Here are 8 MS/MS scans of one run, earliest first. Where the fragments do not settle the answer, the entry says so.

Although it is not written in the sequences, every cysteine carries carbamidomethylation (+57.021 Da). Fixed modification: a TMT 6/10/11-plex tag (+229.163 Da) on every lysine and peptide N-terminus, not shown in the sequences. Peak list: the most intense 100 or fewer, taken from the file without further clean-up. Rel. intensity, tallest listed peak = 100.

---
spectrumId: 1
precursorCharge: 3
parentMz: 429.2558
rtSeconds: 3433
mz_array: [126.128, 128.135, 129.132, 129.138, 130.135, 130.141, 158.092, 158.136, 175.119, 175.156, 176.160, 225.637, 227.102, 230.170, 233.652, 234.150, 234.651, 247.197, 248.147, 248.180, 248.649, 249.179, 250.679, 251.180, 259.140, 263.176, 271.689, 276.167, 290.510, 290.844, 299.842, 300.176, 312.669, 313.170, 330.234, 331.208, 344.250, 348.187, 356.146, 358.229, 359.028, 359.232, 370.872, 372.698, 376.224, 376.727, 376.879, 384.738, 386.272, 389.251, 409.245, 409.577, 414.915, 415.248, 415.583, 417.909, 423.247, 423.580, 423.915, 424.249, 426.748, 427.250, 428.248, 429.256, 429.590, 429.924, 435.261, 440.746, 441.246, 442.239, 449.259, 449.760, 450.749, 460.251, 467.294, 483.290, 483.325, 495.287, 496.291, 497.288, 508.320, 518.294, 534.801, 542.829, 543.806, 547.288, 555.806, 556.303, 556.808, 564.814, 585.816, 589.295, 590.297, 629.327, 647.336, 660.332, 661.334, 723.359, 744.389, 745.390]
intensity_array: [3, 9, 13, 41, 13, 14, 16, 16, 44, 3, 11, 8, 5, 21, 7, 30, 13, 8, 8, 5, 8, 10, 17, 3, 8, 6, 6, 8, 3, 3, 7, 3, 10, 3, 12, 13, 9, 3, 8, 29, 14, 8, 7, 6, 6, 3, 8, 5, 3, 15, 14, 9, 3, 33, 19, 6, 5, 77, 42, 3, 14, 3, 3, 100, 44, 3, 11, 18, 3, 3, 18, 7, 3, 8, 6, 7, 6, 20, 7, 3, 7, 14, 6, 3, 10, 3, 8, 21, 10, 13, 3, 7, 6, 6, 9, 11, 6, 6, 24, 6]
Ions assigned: 175.119: y1 | 276.167: y2 | 389.251: y3 | 518.294: y4 | 647.336: y5 | 744.389: y6 | 372.698: y6(2+) | 450.749: y7(2+) | 386.272: b1 | 271.689: b2(2+) | 384.738: b4(2+) | 449.259: b5(2+) | 158.092: y1-NH3 | 259.140: y2-NH3 | 629.327: y5-H2O | 442.239: y7-NH3(2+) | 263.176: b2-NH3(2+) | 376.224: b4-NH3(2+) | 440.746: b5-NH3(2+) | 497.288: b6-NH3(2+) | 423.580: p-NH3(3+) | 429.256: p(3+) | 356.146: internal PEE | 230.170: tag ion | 126.128: tag reporter | 128.135: tag reporter | 129.132: tag reporter | 129.138: tag reporter | 130.135: tag reporter | 130.141: tag reporter | 376.727: b4-NH3(2+)+i | 423.915: p-NH3(3+)+i | 424.249: p-NH3(3+)+2i | 429.590: p(3+)+i | 429.924: p(3+)+2i | 441.246: b5-NH3(2+)+i | 449.760: b5(2+)+i | 745.390: y6+i
ID: RRPEEITR (high)
Molecular formula: C51[13C]4H97N18[15N]O16
Error: -0.7 ppm
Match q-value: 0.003
Protein: Mucin-5AC (MUC5AC, P98088)
Measured neutral mass: 1284.746 Da

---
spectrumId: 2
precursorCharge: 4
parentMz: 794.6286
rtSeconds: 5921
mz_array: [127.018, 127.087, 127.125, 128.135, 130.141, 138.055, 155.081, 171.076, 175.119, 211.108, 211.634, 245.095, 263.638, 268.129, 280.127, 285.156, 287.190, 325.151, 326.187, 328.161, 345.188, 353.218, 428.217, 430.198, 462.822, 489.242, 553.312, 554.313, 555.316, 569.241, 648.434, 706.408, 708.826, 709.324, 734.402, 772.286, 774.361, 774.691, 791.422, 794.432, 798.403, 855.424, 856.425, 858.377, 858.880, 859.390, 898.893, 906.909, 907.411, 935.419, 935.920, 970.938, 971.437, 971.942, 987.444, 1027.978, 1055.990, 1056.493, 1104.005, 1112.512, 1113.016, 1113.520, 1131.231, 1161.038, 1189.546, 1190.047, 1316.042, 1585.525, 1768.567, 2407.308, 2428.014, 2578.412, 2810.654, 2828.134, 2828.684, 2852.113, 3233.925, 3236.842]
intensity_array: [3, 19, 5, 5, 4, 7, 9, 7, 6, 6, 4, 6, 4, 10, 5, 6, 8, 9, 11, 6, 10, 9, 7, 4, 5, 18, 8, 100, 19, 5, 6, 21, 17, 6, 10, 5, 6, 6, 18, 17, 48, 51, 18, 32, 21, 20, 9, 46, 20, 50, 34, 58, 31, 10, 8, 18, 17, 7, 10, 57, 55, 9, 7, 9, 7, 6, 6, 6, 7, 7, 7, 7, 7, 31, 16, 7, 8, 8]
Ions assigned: 175.119: y1 | 345.188: y3 | 489.242: y5 | 430.198: y9(2+) | 987.444: y11 | 708.826: y15(2+) | 858.377: y18(2+) | 906.909: y19(2+) | 935.419: y20(2+) | 970.938: y21(2+) | 1055.990: y23(2+) | 1112.512: y24(2+) | 1161.038: y25(2+) | 774.361: y25(3+) | 1189.546: y26(2+) | 287.190: b1 | 554.313: b4 | 798.403: b6 | 855.424: b7 | 328.161: y3-NH3 | 1104.005: y24-NH3(2+) | 734.402: b6-CH4SO | 791.422: b7-CH4SO | 127.087: internal GP-CO | 155.081: internal GP | 171.076: internal P[Oxidation]G | 211.108: internal PP[Oxidation] | 245.095: internal PM[Oxidation] | 268.129: internal PP[Oxidation]G | 325.151: internal GPP[Oxidation]G | 569.241: internal PP[Oxidation]GPM[Oxidation]G | 127.125: tag reporter | 128.135: tag reporter | 130.141: tag reporter | 555.316: b4+i | 709.324: y15(2+)+i | 774.691: y25(3+)+i | 856.425: b7+i | 858.880: y18(2+)+i | 907.411: y19(2+)+i | 935.920: y20(2+)+i | 971.437: y21(2+)+i | 971.942: y21(2+)+2i | 1056.493: y23(2+)+i | 1113.016: y24(2+)+i | 1113.520: y24(2+)+2i | 1190.047: y26(2+)+i
ID: GPP[Oxidation]GPM[Oxidation]GPP[Oxidation]GLAGPP[Oxidation]GESGREGAP[Oxidation]GAEGSP[Oxidation]GR (medium)
Measured neutral mass: 3174.485 Da

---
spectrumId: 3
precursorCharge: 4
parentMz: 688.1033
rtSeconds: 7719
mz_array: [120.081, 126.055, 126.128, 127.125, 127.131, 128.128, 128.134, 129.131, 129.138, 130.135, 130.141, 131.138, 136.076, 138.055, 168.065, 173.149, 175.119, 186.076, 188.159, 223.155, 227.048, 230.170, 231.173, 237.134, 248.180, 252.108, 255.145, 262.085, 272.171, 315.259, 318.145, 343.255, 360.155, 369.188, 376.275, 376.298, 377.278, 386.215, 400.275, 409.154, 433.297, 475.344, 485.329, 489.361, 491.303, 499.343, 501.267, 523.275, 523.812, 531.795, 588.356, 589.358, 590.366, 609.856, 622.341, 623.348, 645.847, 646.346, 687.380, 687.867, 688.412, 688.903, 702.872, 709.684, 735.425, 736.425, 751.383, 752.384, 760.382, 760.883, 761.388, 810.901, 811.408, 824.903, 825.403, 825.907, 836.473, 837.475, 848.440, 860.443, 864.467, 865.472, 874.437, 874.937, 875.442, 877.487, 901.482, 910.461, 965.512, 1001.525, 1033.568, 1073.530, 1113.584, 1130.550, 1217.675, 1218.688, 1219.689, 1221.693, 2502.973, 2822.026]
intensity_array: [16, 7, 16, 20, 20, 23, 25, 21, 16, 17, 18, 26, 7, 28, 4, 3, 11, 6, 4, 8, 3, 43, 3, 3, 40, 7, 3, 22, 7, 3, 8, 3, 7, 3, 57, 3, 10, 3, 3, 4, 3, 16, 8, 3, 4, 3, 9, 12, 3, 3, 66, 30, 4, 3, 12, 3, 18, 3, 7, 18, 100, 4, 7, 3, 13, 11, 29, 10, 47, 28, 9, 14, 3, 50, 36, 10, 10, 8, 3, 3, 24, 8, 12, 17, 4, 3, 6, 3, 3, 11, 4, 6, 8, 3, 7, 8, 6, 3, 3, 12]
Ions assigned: 175.119: y1 | 272.171: y2 | 386.215: y3 | 523.275: y4 | 622.341: y5 | 751.383: y6 | 864.467: y7 | 1001.525: y8 | 501.267: y8(2+) | 485.329: b3 | 523.812: b7(2+) | 645.847: b9(2+) | 702.872: b10(2+) | 760.382: b11(2+) | 824.903: b12(2+) | 874.437: b13(2+) | 709.684: b16(3+) | 255.145: y2-NH3 | 369.188: y3-NH3 | 136.076: immonium Y | 230.170: tag ion | 126.128: tag reporter | 127.125: tag reporter | 127.131: tag reporter | 128.128: tag reporter | 128.134: tag reporter | 129.131: tag reporter | 129.138: tag reporter | 130.135: tag reporter | 130.141: tag reporter | 131.138: tag reporter | 231.173: tag ion+i | 623.348: y5+i | 646.346: b9(2+)+i | 752.384: y6+i | 760.883: b11(2+)+i | 761.388: b11(2+)+2i | 825.403: b12(2+)+i | 825.907: b12(2+)+2i | 865.472: y7+i | 874.937: b13(2+)+i | 875.442: b13(2+)+2i
ID: AALIREYEDNDEVHIEVHNPR with an M+1 precursor (high)
Molecular formula: C116[13C]4H187N34[15N]O39
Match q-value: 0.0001
Protein: Cleavage and polyadenylation specificity factor subunit 3 (CPSF3, Q9UKF6)
Measured neutral mass: 2748.384 Da (M+1 peak)

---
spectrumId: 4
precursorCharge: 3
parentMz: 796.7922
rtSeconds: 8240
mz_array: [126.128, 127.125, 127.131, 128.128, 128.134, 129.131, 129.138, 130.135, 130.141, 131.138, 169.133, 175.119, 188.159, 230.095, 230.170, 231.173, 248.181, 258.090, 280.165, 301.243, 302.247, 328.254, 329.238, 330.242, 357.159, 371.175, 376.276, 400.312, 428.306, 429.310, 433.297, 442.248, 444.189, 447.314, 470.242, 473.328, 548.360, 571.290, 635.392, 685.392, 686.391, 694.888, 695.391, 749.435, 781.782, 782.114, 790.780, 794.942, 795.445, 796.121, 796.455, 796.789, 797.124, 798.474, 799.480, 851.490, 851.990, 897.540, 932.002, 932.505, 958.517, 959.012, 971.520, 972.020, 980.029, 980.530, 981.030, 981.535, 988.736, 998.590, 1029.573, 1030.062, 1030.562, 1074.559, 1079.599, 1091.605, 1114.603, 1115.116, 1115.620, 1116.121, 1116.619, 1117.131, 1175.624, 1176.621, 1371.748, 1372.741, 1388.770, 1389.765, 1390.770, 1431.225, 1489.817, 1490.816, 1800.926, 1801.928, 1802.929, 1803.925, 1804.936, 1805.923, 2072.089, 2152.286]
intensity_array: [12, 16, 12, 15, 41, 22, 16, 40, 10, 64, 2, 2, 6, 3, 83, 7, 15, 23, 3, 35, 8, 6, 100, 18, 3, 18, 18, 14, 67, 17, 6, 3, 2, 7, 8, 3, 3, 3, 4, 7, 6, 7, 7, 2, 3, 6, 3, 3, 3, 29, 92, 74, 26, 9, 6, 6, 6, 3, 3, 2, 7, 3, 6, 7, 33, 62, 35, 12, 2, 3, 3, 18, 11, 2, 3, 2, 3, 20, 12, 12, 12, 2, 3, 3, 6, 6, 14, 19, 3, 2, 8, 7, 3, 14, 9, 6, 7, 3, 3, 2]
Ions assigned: 376.276: y1 | 447.314: y2 | 548.360: y3 | 635.392: y4 | 749.435: y5 | 1091.605: y8 | 1388.770: y11 | 694.888: y11(2+) | 1489.817: y12 | 794.942: y13(2+) | 851.490: y14(2+) | 980.029: y16(2+) | 1029.573: y17(2+) | 329.238: b1 | 428.306: b2 | 685.392: b4 | 798.474: b5 | 897.540: b6 | 998.590: b7 | 1175.624: y9-NH3 | 1371.748: y11-NH3 | 971.520: y16-NH3(2+) | 301.243: a1 | 400.312: a2 | 796.121: p(3+) | 230.095: internal PC-CO | 258.090: internal PC | 357.159: internal VPC | 371.175: internal PCL | 470.242: internal VPCL | 571.290: internal PCLVT | 230.170: tag ion | 126.128: tag reporter | 127.125: tag reporter | 127.131: tag reporter | 128.128: tag reporter | 128.134: tag reporter | 129.131: tag reporter | 129.138: tag reporter | 130.135: tag reporter | 130.141: tag reporter | 131.138: tag reporter | 231.173: tag ion+i | 302.247: a1+i | 330.242: b1+i | 429.310: b2+i | 686.391: b4+i | 695.391: y11(2+)+i | 795.445: y13(2+)+i | 796.455: p(3+)+i | 796.789: p(3+)+2i | 797.124: p(3+)+3i | 799.480: b5+i | 851.990: y14(2+)+i | 972.020: y16-NH3(2+)+i | 980.530: y16(2+)+i | 981.030: y16(2+)+2i | 981.535: y16(2+)+3i | 1176.621: y9-NH3+i | 1372.741: y11-NH3+i | 1389.765: y11+i | 1390.770: y11+2i | 1490.816: y12+i
ID: VVPCLVTPVTGRENSTAK with an M+2 precursor (high)
Molecular formula: C98[13C]8H182N26[15N]2O31S
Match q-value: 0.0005
Protein: Filamin-B (FLNB, O75369)
Measured neutral mass: 2387.355 Da (M+2 peak)

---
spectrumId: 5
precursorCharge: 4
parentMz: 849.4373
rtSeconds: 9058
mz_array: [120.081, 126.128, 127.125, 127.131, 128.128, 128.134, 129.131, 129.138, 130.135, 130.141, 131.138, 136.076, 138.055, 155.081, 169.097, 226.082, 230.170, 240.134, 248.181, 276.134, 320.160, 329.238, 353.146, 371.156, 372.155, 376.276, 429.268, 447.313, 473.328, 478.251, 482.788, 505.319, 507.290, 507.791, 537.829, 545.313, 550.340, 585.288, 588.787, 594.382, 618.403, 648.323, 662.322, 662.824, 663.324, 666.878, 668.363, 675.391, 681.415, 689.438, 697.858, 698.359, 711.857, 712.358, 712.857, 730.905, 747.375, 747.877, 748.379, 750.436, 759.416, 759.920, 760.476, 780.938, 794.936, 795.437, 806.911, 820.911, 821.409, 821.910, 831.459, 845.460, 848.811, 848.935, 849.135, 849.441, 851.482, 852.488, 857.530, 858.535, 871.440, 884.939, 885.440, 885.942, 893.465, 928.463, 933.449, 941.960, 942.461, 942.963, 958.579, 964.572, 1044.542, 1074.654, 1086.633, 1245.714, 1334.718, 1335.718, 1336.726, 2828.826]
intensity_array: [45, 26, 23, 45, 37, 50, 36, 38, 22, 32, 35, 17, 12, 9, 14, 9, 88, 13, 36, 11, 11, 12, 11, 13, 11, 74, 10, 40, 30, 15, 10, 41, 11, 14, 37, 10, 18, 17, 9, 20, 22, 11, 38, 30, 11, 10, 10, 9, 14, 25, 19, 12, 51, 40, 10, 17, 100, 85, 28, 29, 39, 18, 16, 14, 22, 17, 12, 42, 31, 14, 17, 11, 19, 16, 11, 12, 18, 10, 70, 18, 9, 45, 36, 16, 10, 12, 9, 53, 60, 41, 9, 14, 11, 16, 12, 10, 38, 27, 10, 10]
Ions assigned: 376.276: y1 | 447.313: y2 | 594.382: y3 | 681.415: y4 | 545.313: b3 | 588.787: b9(2+) | 662.322: b10(2+) | 711.857: b11(2+) | 747.375: b12(2+) | 820.911: b13(2+) | 884.939: b14(2+) | 941.960: b15(2+) | 750.436: y5-H2O | 928.463: b6-NH3 | 933.449: b15-NH3(2+) | 120.081: immonium F | 230.170: tag ion | 126.128: tag reporter | 127.125: tag reporter | 127.131: tag reporter | 128.128: tag reporter | 128.134: tag reporter | 129.131: tag reporter | 129.138: tag reporter | 130.135: tag reporter | 130.141: tag reporter | 131.138: tag reporter | 662.824: b10(2+)+i | 663.324: b10(2+)+2i | 712.358: b11(2+)+i | 712.857: b11(2+)+2i | 747.877: b12(2+)+i | 748.379: b12(2+)+2i | 821.409: b13(2+)+i | 821.910: b13(2+)+2i | 885.440: b14(2+)+i | 885.942: b14(2+)+2i | 942.461: b15(2+)+i | 942.963: b15(2+)+2i
ID: SVEERDSGSFVAFQNIP[Oxidation]GSELMSSFAK with an M+1 precursor (low) or SVEERDSGSFVAFQNIPGSELM[Oxidation]SSFAK with an M+1 precursor (low)
Protein: Lamina-associated polypeptide 2, isoform alpha (TMPO, P42166)
Measured neutral mass: 3393.720 Da (M+1 peak)

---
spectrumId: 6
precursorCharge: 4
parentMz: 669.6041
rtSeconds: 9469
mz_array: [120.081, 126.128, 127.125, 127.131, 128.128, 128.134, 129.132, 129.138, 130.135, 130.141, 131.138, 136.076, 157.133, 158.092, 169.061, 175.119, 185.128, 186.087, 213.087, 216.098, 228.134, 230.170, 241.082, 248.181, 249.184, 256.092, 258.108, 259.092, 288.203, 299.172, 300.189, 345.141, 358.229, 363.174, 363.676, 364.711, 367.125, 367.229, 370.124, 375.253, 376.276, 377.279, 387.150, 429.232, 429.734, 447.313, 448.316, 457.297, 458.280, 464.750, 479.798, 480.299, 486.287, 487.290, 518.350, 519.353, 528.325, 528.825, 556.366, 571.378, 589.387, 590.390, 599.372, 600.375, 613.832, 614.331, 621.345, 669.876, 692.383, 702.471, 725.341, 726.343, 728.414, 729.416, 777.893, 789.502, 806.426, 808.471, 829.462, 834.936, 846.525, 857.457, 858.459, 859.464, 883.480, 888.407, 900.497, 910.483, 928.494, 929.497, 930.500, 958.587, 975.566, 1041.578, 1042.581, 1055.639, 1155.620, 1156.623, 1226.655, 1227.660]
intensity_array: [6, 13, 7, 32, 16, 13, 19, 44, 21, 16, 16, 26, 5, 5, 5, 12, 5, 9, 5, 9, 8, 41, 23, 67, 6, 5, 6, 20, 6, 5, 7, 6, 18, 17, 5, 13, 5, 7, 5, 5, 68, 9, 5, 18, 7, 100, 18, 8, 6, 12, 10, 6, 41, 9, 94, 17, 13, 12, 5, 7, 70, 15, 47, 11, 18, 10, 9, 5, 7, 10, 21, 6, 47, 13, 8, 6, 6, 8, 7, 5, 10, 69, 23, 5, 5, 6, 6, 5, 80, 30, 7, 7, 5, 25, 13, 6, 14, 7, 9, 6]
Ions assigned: 376.276: y1 | 447.313: y2 | 518.350: y3 | 589.387: y4 | 702.471: y5 | 789.502: y6 | 846.525: y7 | 975.566: y8 | 358.229: b1 | 486.287: b2 | 599.372: b3 | 728.414: b4 | 857.457: b5 | 928.494: b6 | 1041.578: b7 | 1155.620: b8 | 1226.655: b9 | 910.483: b6-H2O | 571.378: a3 | 829.462: a5 | 900.497: a6 | 157.133: internal AL-CO | 158.092: internal NA-CO | 185.128: internal AL | 186.087: internal NA | 216.098: internal SQ | 228.134: internal LN | 241.082: internal EE-H2O | 258.108: internal QE | 259.092: internal EE | 299.172: internal ALN | 345.141: internal SQE | 387.150: internal QEE | 230.170: tag ion | 126.128: tag reporter | 127.125: tag reporter | 127.131: tag reporter | 128.128: tag reporter | 128.134: tag reporter | 129.132: tag reporter | 129.138: tag reporter | 130.135: tag reporter | 130.141: tag reporter | 131.138: tag reporter | 377.279: y1+i | 448.316: y2+i | 487.290: b2+i | 519.353: y3+i | 590.390: y4+i | 600.375: b3+i | 729.416: b4+i | 858.459: b5+i | 859.464: b5+2i | 929.497: b6+i | 930.500: b6+2i | 1042.581: b7+i | 1156.623: b8+i | 1227.660: b9+i
ID: QQLEEALNASQEEEGSLAAAK with an M+1 precursor (high)
Molecular formula: C107[13C]8H190N28[15N]2O42
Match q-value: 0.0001
Protein: Cingulin (CGN, Q9P2M7)
Measured neutral mass: 2674.387 Da (M+1 peak)

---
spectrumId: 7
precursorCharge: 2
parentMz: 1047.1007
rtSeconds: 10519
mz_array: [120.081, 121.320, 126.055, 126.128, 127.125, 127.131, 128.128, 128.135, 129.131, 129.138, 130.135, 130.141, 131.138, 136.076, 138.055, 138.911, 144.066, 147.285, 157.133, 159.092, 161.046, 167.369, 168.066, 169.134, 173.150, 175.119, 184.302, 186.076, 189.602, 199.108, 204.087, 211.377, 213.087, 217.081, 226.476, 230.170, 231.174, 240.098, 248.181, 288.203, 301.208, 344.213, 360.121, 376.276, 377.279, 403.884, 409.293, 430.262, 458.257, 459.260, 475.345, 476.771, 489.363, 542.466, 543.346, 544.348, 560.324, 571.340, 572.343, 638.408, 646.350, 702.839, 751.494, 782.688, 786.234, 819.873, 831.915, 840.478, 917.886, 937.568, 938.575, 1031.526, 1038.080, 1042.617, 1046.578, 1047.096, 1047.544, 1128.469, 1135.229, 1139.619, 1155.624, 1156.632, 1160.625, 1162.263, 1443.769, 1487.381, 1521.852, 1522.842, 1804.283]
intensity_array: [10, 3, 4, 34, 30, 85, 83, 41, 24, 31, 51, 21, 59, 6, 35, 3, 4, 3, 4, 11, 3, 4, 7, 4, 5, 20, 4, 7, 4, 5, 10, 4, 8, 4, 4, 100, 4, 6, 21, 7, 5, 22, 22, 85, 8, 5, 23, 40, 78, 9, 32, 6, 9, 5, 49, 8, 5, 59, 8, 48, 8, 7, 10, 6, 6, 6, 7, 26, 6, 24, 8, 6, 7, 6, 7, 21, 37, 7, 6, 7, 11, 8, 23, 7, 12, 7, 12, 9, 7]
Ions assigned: 376.276: y1 | 475.345: y2 | 638.408: y3 | 751.494: y4 | 937.568: y5 | 1521.852: y11 | 344.213: b1 | 458.257: b2 | 571.340: b3 | 840.478: b6 | 1155.624: b9 | 430.262: a2 | 543.346: a3 | 1038.080: p-NH3(2+) | 199.108: internal PT | 136.076: immonium Y | 159.092: immonium W | 230.170: tag ion | 126.128: tag reporter | 127.125: tag reporter | 127.131: tag reporter | 128.128: tag reporter | 128.135: tag reporter | 129.131: tag reporter | 129.138: tag reporter | 130.135: tag reporter | 130.141: tag reporter | 131.138: tag reporter | 231.174: tag ion+i | 377.279: y1+i | 459.260: b2+i | 544.348: a3+i | 572.343: b3+i | 938.575: y5+i | 1156.632: b9+i | 1522.842: y11+i
ID: NNLPTAISDWLYVK with an M+1 precursor (high)
Molecular formula: C92[13C]8H156N20[15N]2O26
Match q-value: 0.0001
Protein: Flavin-containing monooxygenase 3 (FMO3, P31513)
Measured neutral mass: 2092.187 Da (M+1 peak)

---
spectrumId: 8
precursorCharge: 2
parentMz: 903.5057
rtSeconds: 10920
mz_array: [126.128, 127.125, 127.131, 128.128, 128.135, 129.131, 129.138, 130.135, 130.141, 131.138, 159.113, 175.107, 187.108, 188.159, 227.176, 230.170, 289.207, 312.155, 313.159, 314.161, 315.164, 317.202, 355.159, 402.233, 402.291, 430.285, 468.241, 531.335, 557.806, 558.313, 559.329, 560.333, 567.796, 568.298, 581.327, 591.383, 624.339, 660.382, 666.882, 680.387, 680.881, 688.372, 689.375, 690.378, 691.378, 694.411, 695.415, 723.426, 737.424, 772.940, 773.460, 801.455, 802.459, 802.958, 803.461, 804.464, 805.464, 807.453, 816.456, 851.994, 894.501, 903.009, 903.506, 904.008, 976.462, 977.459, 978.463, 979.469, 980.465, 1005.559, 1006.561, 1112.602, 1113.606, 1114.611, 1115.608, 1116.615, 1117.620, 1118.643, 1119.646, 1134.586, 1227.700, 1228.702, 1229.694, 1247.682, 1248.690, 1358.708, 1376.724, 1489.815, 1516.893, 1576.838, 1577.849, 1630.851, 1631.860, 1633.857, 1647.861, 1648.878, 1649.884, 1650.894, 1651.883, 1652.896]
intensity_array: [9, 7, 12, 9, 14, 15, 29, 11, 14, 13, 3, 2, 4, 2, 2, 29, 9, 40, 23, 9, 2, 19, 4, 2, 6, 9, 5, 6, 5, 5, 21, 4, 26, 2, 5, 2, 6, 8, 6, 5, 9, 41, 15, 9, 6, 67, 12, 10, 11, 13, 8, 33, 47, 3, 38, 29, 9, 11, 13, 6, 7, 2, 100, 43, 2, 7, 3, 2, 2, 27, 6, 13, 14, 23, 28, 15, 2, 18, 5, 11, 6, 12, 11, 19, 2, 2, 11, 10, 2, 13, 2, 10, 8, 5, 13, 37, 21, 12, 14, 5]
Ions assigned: nothing assigned
ID: no reliable match
Measured neutral mass: 1804.997 Da

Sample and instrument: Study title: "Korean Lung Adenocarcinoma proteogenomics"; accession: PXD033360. The sample was prepared from Homo sapiens. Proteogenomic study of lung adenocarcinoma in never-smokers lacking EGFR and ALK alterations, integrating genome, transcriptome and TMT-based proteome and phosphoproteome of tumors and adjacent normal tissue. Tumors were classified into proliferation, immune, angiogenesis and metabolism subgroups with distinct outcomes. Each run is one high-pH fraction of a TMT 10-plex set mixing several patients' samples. Sample details: material: lung tissue; clinical group: never-smoker lung adenocarcinoma without EGFR or ALK alteration; extract: tryptic peptides, high-pH reversed-phase fraction, global proteome; fraction: 19. Proteins were digested with trypsin. Acquisition: HCD on Q Exactive.